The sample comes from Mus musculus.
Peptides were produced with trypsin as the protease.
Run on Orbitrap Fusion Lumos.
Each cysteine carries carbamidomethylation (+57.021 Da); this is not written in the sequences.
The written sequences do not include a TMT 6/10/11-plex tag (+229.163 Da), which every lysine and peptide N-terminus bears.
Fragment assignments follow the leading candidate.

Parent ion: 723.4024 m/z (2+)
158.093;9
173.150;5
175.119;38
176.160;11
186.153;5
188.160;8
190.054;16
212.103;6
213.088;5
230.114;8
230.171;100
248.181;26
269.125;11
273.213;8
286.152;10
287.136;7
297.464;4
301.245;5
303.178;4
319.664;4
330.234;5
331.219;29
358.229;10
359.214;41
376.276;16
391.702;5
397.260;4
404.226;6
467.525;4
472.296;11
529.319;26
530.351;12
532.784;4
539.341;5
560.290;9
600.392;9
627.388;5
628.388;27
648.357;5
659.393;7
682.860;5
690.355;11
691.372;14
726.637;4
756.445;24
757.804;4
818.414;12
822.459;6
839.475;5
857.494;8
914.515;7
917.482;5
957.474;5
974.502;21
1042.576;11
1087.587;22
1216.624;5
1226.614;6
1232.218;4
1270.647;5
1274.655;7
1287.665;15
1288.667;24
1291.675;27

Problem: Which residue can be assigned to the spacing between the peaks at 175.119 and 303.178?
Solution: Between the peaks lies a gap of 128.059, matching glutamine (Q), for which the residue mass is 128.059.

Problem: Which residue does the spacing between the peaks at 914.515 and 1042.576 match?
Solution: Observed 128.061, residue mass 128.059, matched to glutamine (Q).

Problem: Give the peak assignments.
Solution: 175.12 y1 | 303.18 y2 | 404.23 y3 | 690.36 y6 | 818.41 y7 | 917.48 y8 | 974.50 y9 | 1087.59 y10 | 359.21 b1 | 472.30 b2 | 529.32 b3 | 628.39 b4 | 756.45 b5 | 857.49 b6 | 914.52 b7 | 1042.58 b8 | 158.09 y1-NH3 | 286.15 y2-NH3 | 957.47 y9-NH3 | 331.22 a1 | 600.39 a4 | 212.10 int. QT-H2O | 230.11 int. QT | 269.13 int. QTG-H2O | 287.14 int. QTG | 230.17 cleaved tag

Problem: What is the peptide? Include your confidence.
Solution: ELGVQTGQTQR
Estimated confidence: 99%
Other possibilities: -